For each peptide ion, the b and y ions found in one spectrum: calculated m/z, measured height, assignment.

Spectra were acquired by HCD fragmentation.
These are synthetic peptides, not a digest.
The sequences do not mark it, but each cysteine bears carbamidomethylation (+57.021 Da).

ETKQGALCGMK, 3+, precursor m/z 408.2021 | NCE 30
147.1128/27 <y1>, 248.1063/6 <y4(2+)>, 278.1533/11 <y2>, 304.6484/6 <y5(2+)>, 335.1747/34 <y3>, 495.2054/100 <y4>
496.7544/6 <y9(2+)>, 547.2783/1 <y10(2+)>, 608.2895/53 <y5>, 615.3097/2 <b6>, 679.3266/4 <y6>, 736.3480/10 <y7>
864.4066/2 <y8>

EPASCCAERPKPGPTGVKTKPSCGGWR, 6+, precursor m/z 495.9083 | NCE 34
175.1190/28 <y1>, 209.6135/2 <y3(2+)>, 227.1026/2 <b2>, 361.1983/9 <y2>, 392.8696/8 <y10(3+)>, 410.1819/85 <y7(2+)>
418.2197/19 <y3>, 444.8996/5 <y12(3+)>, 474.2294/22 <y8(2+)>, 475.2412/61 <y4>, 478.5821/3 <y13(3+)>, 510.9330/23 <y14(3+)>
524.7533/17 <y9(2+)>, 529.9402/16 <y15(3+)>, 562.2911/56 <y16(3+)>, 588.8008/38 <y10(2+)>, 635.2719/31 <y5>, 637.3403/6 <y18(3+)>
638.3350/8 <y11(2+)>, 666.8457/15 <y12(2+)>, 689.3741/7 <y19(3+)>, 717.3695/12 <y13(2+)>, 722.3039/27 <y6>, 732.3882/5 <y20(3+)>
756.0673/10 <y21(3+)>, 765.8959/13 <y14(2+)>, 794.4067/16 <y15(2+)>, 809.4108/13 <y22(3+)>, 819.3566/100 <y7>, 842.9330/18 <y16(2+)>
947.4516/6 <y8>, 1048.4993/9 <y9>

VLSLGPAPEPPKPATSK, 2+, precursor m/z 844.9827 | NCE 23
213.1598/5 <b2>, 234.1448/5 <y2>, 300.1918/9 <b3>, 335.1925/7 <y3>, 413.2758/5 <b4>, 470.2973/27 <b5>
503.2824/56 <y5>, 526.2928/10 <y10(2+)>, 610.3377/61 <y12(2+)>, 638.3872/34 <b7>, 638.8484/100 <y13(2+)>, 695.3904/37 <y14(2+)>
728.4301/6 <y7>, 738.9065/97 <y15(2+)>, 795.4485/10 <y16(2+)>, 825.4828/93 <y8>, 864.4825/44 <b9>, 1051.5782/89 <y10>
1186.6830/25 <b12>, 1219.6681/73 <y12>, 1276.6896/42 <y13>

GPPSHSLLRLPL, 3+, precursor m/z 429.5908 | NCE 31
132.1019/10 <y1>, 155.0815/31 <b2>, 229.1547/30 <y2>, 474.8031/59 <y8(2+)>, 498.3398/15 <y4>, 518.3191/16 <y9(2+)>
566.8455/31 <y10(2+)>, 611.4239/26 <y5>, 724.5080/32 <y6>, 811.5400/100 <y7>, 948.5989/14 <y8>, 1035.6310/11 <y9>